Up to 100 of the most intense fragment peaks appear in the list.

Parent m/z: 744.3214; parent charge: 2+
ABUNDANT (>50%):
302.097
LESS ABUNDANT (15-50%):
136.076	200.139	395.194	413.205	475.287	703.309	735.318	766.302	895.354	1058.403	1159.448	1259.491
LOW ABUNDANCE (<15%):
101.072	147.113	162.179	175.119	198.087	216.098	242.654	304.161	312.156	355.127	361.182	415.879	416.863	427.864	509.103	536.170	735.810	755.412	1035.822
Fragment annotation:
mz,ion
1058.403,y8
1159.448,y9
735.318,prec-H2O 2+
895.354,y7
413.205,b4-NH3
766.302,y6
136.076,imm Y
735.810,prec-NH3 2+
304.161,y2
198.087,b2-H2O
216.098,b2
175.119,y1
361.182,y3
312.156,b3-NH3
101.072,a1
Proposed peptide: QSLTYEEM(ox)EGER (confidence 99%)
Modified residues: oxidation on M8
Molecular formula: C60H94N16O26S
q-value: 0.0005
Measured neutral mass: 1486.628 Da
Stretches of unproven order: Q1-S2, E7-E9

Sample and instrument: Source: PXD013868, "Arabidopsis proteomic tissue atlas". Sample: Arabidopsis thaliana. Sample conditions: strain: Columbia-0; genotype: wild type. For digestion, trypsin was used. Mass spectrometer: Q Exactive HF. Fragmentation method: HCD.